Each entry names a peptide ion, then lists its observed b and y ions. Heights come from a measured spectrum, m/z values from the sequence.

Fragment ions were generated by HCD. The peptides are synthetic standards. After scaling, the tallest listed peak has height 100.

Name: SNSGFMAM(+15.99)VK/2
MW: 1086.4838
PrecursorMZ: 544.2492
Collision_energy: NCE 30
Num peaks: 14
147.113 24 y1
202.082 84 b2
246.181 14 y2
289.114 13 b3
346.136 1 b4
371.685 6 y6 2+
393.217 9 y3
400.196 1 y7 2+
443.712 4 y8 2+
464.254 27 y4
595.294 66 y5
742.363 38 y6
799.384 57 y7
886.416 100 y8

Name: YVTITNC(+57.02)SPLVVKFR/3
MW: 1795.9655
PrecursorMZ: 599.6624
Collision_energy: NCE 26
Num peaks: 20
175.119 2 y1
263.139 24 b2
322.187 3 y2
364.187 8 b3
429.782 4 y7 2+
450.282 4 y3
473.298 2 y8 2+
549.351 5 y4
553.313 8 y9 2+
610.334 11 y10 2+
648.419 3 y5
660.858 60 y11 2+
717.400 20 y12 2+
767.924 100 y13 2+
817.458 9 y14 2+
858.556 14 y7
945.588 8 y8
1105.619 5 y9
1219.662 2 y10
1320.709 4 y11

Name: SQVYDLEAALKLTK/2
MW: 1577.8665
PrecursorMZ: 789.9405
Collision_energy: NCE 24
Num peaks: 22
147.113 19 y1
216.098 94 b2
248.160 15 y2
315.166 61 b3
361.245 15 y3
478.230 6 b4
489.340 16 y4
593.257 14 b5
602.424 5 y5
632.861 24 y11 2+
673.461 7 y6
682.395 100 y12 2+
706.341 19 b6
744.498 32 y7
835.383 7 b7
873.540 32 y8
977.457 8 b9
986.624 33 y9
1101.651 41 y10
1264.715 72 y11
1331.721 8 b12
1363.783 37 y12

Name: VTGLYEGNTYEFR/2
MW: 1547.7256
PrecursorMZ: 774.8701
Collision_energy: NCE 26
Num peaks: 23
175.119 13 y1
201.123 24 b2
258.145 17 b3
322.187 15 y2
371.229 19 b4
451.230 8 y3
534.292 9 b5
589.759 12 y9 2+
614.293 11 y4
646.301 3 y10 2+
674.812 3 y11 2+
715.341 12 y5
725.336 11 y12 2+
829.384 12 y6
834.399 1 b8
886.405 74 y7
935.447 1 b9
1015.448 81 y8
1178.511 100 y9
1227.553 1 b11
1291.595 6 y10
1348.617 34 y11
1449.664 4 y12

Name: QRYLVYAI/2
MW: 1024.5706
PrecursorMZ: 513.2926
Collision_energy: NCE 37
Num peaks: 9
132.102 58 y1
203.139 32 y2
281.161 3 b4 2+
285.167 10 b2
448.230 12 b3
561.314 40 b4
660.383 100 b5
823.446 46 b6
894.483 15 b7

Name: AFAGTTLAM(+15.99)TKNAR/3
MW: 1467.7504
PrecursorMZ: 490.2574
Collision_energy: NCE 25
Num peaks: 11
219.113 30 b2
290.150 6 b3
404.211 1 y7 2+
460.753 3 y8 2+
511.277 7 y9 2+
561.800 8 y10 2+
590.311 38 y11 2+
625.830 100 y12 2+
699.364 3 y13 2+
736.377 1 y6
807.414 3 y7

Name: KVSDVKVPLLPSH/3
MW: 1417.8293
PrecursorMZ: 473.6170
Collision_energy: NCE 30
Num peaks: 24
156.077 21 y1
228.171 9 b2
243.109 5 y2
315.203 1 b3
329.200 4 b6 2+
332.195 100 y6 2+
340.162 72 y3
378.734 21 b7 2+
381.729 7 y7 2+
427.261 3 b8 2+
430.230 17 b4
453.246 24 y4
483.803 3 b9 2+
495.311 4 y9 2+
529.298 30 b5
540.345 3 b10 2+
566.330 9 y5
596.340 11 y11 2+
632.387 1 b12 2+
645.874 6 y12 2+
657.393 24 b6
663.382 61 y6
756.461 15 b7
762.451 6 y7

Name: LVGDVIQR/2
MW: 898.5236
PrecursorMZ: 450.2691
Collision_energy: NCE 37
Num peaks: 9
175.119 17 y1
213.160 11 b2
303.178 6 y2
385.208 6 b4
416.262 10 y3
515.330 51 y4
630.357 7 y5
687.378 100 y6
786.447 20 y7

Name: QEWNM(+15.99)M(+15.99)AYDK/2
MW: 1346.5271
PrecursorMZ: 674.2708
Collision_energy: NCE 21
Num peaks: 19
147.113 24 y1
258.108 54 b2
262.140 63 y2
425.203 45 y3
444.188 11 b3
452.681 19 y7 2+
496.240 30 y4
545.720 100 y8 2+
558.231 4 b4
610.242 10 y9 2+
643.276 34 y5
790.311 34 y6
852.302 2 b6
904.354 57 y7
923.339 8 b7
1086.402 5 b8
1090.433 63 y8
1201.429 8 b9
1219.476 3 y9

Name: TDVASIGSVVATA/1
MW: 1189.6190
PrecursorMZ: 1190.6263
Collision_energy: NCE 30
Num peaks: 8
316.150 25 b3
387.187 100 b4
474.219 98 b5
587.304 61 b6
644.325 64 b7
731.357 64 b8
830.425 48 b9
929.494 41 b10

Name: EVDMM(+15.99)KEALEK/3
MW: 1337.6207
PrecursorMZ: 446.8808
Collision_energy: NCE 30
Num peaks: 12
147.113 62 y1
229.118 5 b2
276.155 23 y2
359.211 10 y6 2+
389.239 26 y3
432.728 60 y7 2+
460.277 50 y4
498.249 51 y8 2+
555.762 100 y9 2+
589.319 46 y5
717.414 42 y6
864.450 16 y7